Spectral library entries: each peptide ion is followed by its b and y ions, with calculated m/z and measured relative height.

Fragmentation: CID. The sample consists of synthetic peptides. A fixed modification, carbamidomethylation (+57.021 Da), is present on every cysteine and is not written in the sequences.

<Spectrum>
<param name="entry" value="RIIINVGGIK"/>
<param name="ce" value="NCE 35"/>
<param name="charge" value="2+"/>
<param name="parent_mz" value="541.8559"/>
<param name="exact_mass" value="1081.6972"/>
<mass_to_charge>237.16 260.20 270.19 294.18 305.71 317.22 355.24 374.24 383.28 383.75 407.26 412.26 463.81 468.80 473.31 496.36 587.35 610.40 700.44 709.47 766.49 813.52 823.51 926.60 936.60</mass_to_charge>
<ab>1 7 2 1 1 9 11 21 16 16 1 4 1 7 9 14 10 30 10 21 23 11 100 18 81</ab>
<label>"y5^2" "y2" "b2" "y6^2" "b5^2" "y3" "b6^2" "y4" "b3" "b7^2" "y8^2" "b8^2" "y9^2" "b9^2" "y5" "b4" "y6" "b5" "y7" "b6" "b7" "y8" "b8" "y9" "b9"</label>
</Spectrum>

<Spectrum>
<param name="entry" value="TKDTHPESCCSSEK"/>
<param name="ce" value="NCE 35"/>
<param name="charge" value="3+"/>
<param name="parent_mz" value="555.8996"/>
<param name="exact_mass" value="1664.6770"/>
<mass_to_charge>182.10 230.15 276.16 292.15 345.18 405.19 446.22 448.71 493.68 542.21 583.28 661.26 695.77 718.77 760.29 770.28 857.31 1083.41</mass_to_charge>
<ab>1 7 12 9 11 17 3 8 3 100 35 22 12 47 9 2 9 15</ab>
<label>"y3^2" "b2" "y2" "b5^2" "b3" "b7^2" "b4" "b8^2" "y8^2" "y9^2" "b5" "y11^2" "b12^2" "y12^2" "b13^2" "y6" "y7" "y9"</label>
</Spectrum>

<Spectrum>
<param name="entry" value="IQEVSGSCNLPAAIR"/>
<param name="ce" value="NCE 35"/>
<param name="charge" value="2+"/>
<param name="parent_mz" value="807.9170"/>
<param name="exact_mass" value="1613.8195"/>
<mass_to_charge>242.15 288.20 359.24 371.19 377.73 430.28 470.26 501.26 527.33 557.29 573.29 614.31 622.82 640.41 687.35 701.35 751.38 754.46 861.38 914.49 975.42 1001.52 1058.54 1088.50 1145.57 1185.56 1244.64 1256.59 1327.63 1373.68 1440.72</mass_to_charge>
<ab>4 4 6 9 1 2 10 1 100 4 1 2 1 9 7 5 5 8 2 14 4 10 27 51 51 1 16 5 7 18 12</ab>
<label>"b2" "y2" "y3" "b3" "y7^2" "y4" "b4" "y9^2" "y5" "b5" "y11^2" "b6" "y12^2" "y6" "y13^2" "b7" "y14^2" "y7" "b8" "y8" "b9" "y9" "y10" "b10" "y11" "b11" "y12" "b12" "b13" "y13" "b14"</label>
</Spectrum>

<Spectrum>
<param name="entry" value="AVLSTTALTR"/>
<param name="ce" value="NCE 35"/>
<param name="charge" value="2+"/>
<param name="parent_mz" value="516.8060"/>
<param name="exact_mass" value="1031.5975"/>
<mass_to_charge>171.11 175.12 276.17 281.17 284.20 331.70 371.23 375.21 389.25 431.75 460.29 472.28 481.29 561.34 573.32 644.36 662.38 749.42 757.45 858.49 862.50</mass_to_charge>
<ab>20 3 18 1 25 1 14 1 20 51 26 8 2 35 10 10 37 81 11 5 100</ab>
<label>"b2" "y1" "y2" "y5^2" "b3" "y6^2" "b4" "y7^2" "y3" "y8^2" "y4" "b5" "y9^2" "y5" "b6" "b7" "y6" "y7" "b8" "b9" "y8"</label>
</Spectrum>